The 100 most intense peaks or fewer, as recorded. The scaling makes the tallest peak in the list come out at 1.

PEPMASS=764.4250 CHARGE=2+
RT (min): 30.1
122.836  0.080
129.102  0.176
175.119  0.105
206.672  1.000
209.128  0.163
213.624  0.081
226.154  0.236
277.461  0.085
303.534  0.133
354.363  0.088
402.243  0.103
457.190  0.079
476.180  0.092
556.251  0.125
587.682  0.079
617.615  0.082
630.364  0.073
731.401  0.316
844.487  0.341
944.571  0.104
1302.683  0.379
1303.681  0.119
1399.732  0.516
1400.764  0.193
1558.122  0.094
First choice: KPTEEVLTVENLR
Estimated confidence: very strong
Chemical formula: C66H114N18O23
Calculated mass: 1526.8304 Da
Precursor mass error: +3.3 ppm
Bonds covered: 7 of 12
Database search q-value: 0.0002
Protein match: Tyrosine--tRNA ligase (tyrS, Q8U2H3)
Position in protein: 13-25
Species: Pyrococcus furiosus
Precursor neutral mass: 1526.835 Da
Order taken from the database: T3-V6, V9-E10, N11-L12
Peak identities:
175.119: y1
402.243: y3
630.364: y5
731.401: y6
844.487: y7
1302.683: y11
1399.732: y12
226.154: b2
209.128: b2-NH3
457.190: PTEE internal
1303.681: y11 isotope

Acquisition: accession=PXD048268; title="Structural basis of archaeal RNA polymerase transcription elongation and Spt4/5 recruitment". Species: Pyrococcus furiosus. Sample conditions: strain: HisOnly; material: His-tag affinity eluate from cell lysate; genotype: plasmid expressing 6xHis-tag only; treatment: pulldown bait: His-tag only (control); time: 12 hours growth; medium: half-strength SME with yeast extract, peptone, pyruvate; setting: 95 °C, anaerobic. Digestion protease: trypsin. Instrument | Q Exactive HF.